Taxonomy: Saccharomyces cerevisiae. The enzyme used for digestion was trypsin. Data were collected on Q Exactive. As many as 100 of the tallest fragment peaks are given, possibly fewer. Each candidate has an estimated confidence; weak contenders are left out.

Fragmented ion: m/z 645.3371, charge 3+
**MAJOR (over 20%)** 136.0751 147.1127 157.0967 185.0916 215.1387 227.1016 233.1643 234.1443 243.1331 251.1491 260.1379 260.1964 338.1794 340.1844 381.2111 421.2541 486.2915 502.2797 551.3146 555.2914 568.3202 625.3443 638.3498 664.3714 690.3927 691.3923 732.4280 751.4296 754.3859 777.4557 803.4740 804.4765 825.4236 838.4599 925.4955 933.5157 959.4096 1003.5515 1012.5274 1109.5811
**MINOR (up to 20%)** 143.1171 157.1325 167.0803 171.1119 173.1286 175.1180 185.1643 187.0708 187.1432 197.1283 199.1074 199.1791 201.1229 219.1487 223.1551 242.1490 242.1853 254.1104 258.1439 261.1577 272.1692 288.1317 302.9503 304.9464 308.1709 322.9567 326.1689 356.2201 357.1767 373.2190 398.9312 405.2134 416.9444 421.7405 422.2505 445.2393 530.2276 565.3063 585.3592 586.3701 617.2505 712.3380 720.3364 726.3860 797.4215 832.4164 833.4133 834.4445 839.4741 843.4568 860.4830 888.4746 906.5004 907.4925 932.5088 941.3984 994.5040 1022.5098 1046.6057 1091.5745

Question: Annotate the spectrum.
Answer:
  147.1127 y1+ +K
  234.1443 y2+ +S
  381.2111 y3+ +F
  551.3146 y5+ +GI
  638.3498 y6+ +S
  751.4296 y7+ +L
  838.4599 y8+ +S
  925.4955 y9+ +S
  1012.5274 y10+ +S
  1109.5811 y11+ +P
  555.2914 y11++
  251.1491 b2+ +HL
  308.1709 b3+ +G
  421.2541 b4+ +L
  568.3202 b5+ +F
  625.3443 b6+ +G
  754.3859 b7+ +E
  825.4236 b8+ +A
  907.4925 y9-H2O+
  1091.5745 y11-H2O+
  223.1551 a2+
  726.3860 a7+
  258.1439 internal LSG
  405.2134 internal SGIF

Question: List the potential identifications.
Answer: {"HLGLFGEAPSSSLSGIFSK": "near certain"}